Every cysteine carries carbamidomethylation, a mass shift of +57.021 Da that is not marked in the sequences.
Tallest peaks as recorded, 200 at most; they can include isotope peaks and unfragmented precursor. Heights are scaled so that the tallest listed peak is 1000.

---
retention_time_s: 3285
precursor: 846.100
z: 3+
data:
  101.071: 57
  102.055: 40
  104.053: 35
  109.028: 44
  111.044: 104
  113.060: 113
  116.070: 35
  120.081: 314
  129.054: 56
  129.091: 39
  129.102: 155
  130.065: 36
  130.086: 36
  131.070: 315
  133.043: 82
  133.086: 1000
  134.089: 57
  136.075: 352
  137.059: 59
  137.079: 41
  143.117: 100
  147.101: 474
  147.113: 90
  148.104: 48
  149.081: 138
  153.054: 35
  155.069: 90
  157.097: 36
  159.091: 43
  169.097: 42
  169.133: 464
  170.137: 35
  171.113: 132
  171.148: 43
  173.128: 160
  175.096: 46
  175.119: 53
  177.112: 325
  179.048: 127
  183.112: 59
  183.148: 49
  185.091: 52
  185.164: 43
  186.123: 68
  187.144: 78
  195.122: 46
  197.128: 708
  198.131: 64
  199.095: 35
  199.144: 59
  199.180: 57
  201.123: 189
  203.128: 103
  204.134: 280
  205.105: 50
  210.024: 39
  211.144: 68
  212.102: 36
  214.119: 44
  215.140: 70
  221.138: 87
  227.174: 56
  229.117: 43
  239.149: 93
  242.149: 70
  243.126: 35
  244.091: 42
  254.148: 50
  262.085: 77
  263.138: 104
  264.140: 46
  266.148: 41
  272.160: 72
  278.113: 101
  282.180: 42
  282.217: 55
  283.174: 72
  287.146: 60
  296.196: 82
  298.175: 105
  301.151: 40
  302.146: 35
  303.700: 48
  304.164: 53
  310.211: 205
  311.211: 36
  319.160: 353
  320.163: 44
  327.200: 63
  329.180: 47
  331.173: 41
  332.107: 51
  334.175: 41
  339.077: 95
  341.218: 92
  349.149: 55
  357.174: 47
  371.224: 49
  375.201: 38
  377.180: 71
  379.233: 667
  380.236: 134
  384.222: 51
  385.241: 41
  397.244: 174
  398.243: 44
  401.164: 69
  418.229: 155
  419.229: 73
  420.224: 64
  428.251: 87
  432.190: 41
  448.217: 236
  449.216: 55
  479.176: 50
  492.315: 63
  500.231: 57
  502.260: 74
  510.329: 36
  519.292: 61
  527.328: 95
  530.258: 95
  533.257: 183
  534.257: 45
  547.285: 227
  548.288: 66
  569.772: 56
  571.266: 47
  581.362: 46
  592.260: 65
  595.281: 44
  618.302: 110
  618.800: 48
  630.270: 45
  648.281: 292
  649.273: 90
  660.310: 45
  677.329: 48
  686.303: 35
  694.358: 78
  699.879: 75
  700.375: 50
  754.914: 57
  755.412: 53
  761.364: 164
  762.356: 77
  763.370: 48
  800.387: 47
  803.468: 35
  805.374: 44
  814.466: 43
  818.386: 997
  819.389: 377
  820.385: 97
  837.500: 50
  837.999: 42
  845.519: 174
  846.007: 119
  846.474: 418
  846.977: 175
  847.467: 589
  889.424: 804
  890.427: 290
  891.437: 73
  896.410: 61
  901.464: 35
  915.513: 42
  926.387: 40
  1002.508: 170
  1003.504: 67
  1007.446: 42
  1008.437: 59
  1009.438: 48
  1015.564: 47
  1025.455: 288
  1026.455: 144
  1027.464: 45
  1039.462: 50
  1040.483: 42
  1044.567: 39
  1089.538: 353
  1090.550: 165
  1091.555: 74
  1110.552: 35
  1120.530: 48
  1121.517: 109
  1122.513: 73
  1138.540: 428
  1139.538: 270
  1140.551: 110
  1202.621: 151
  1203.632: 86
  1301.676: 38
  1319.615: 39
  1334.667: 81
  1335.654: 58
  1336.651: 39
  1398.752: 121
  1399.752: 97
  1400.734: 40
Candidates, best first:
1. VAYNVFSDEIPVISLAGIDDVDGK (prob. 0.99)
Mods: none
Formula: C114H178N26O39
Theoretical neutral mass: 2535.2745 Da
Explained intensity: 56%
Cleavages seen: 20 of 23
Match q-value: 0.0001
Marked peaks: 147.113 [y_1] | 204.134 [y_2] | 319.160 [y_3] | 418.229 [y_4] | 533.257 [y_5] | 648.281 [y_6] | 761.364 [y_7] | 818.386 [y_8] | 889.424 [y_9] | 1002.508 [y_10] | 1089.538 [y_11] | 1202.621 [y_12] | 1398.752 [y_14] | 699.879 [y_14²⁺] | 171.113 [b_2] | 334.175 [b_3] | 448.217 [b_4] | 547.285 [b_5] | 694.358 [b_6] | 896.410 [b_8] | 1025.455 [b_9] | 1138.540 [b_10] | 1334.667 [b_12] | 129.102 [y_1-H2O] | 130.086 [y_1-NH3] | 186.123 [y_2-H2O] | 301.151 [y_3-H2O] | 630.270 [y_6-H2O] | 530.258 [b_5-NH3] | 677.329 [b_6-NH3] | 763.370 [b_7-H2O] | 1007.446 [b_9-H2O] | 1008.437 [b_9-NH3] | 1120.530 [b_10-H2O] | 1121.517 [b_10-NH3] | 143.117 [a_2] | 420.224 [a_4] | 519.292 [a_5] | 169.133 [int PV-CO] | 173.128 [int IS-CO] | 183.112 [int IS-H2O] | 183.148 [int IP-CO] | 197.128 [int PV] | 201.123 [int IS] | 211.144 [int IP] | 214.119 [int NV] | 229.117 [int ID] | 242.149 [int LAG] | 254.148 [int SLA-H2O] | 272.160 [int SLA] | 278.113 [int YN] | 310.211 [int IPV] | 329.180 [int SLAG] | 332.107 [int SDE] | 349.149 [int AYN] | 357.174 [int AGID] | 377.180 [int YNV] | 385.241 [int ISLA] | 397.244 [int PVIS] | 401.164 [int GIDD] | 479.176 [int FSDE] | 510.329 [int PVISL] | 581.362 [int PVISLA] | 102.055 [E immonium] | 120.081 [F immonium] | 136.075 [Y immonium] | 137.079 [Y immonium iso1] | 170.137 [int PV-CO iso1] | 198.131 [int PV iso1] | 311.211 [int IPV iso1] | 320.163 [y_3 iso1] | 419.229 [y_4 iso1] | 449.216 [b_4 iso1] | 534.257 [y_5 iso1] | 548.288 [b_5 iso1] | 700.375 [y_14²⁺ iso1] | 819.389 [y_8 iso1] | 820.385 [y_8 iso2] | 890.427 [y_9 iso1] | 891.437 [y_9 iso2] | 1003.504 [y_10 iso1] | 1009.438 [b_9-NH3 iso1] | 1026.455 [b_9 iso1] | 1027.464 [b_9 iso2] | 1090.550 [y_11 iso1] | 1091.555 [y_11 iso2] | 1122.513 [b_10-NH3 iso1] | 1139.538 [b_10 iso1] | 1140.551 [b_10 iso2] | 1203.632 [y_12 iso1] | 1399.752 [y_14 iso1]

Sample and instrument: Species of origin: Arabidopsis thaliana. Digestion of the proteins employed trypsin. Fragment spectra were generated by HCD and measured on LTQ.